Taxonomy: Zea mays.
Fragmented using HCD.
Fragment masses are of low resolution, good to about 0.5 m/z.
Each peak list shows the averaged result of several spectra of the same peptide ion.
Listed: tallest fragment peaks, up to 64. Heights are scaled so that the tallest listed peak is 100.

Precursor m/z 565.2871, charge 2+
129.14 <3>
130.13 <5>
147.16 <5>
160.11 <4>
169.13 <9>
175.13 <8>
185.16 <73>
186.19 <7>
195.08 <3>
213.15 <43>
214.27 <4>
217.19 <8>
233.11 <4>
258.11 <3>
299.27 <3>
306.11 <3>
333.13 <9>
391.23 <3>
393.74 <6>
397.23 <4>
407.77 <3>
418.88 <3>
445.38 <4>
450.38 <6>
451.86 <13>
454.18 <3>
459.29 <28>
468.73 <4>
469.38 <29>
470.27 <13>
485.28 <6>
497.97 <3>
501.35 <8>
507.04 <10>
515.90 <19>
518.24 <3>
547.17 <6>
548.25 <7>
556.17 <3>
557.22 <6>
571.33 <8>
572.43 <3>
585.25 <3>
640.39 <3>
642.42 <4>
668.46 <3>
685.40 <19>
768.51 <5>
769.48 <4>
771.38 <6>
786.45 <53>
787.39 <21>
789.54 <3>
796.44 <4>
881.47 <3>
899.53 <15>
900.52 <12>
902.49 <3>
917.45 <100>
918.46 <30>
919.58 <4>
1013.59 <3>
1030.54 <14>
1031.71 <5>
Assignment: VLMTNTHGEK
Assignment confidence: very high, 99%
Elemental formula: C47H80N14O16S | Calculated mass: 1128.5597 Da | Explained intensity: 70% | Order taken from the database: G8-E9
Peak labels: y1-H2O = 129.14, y1-NH3 = 130.13, y1 = 147.16, a2 = 185.16, b2 = 213.15, y2-H2O = 258.11, y3 = 333.13, y7++ = 393.74, b4 = 445.38, y8++ = 459.29, y4 = 470.27, y9-H2O++ = 507.04, y9++ = 515.90, y5 = 571.33, y5 M+1 = 572.43, b6-H2O = 642.42, y6 = 685.40, y7 = 786.45, y7 M+1 = 787.39, y8-H2O = 899.53, y8 = 917.45, y8 M+1 = 918.46, y9-NH3 = 1013.59, y9 = 1030.54, y9 M+1 = 1031.71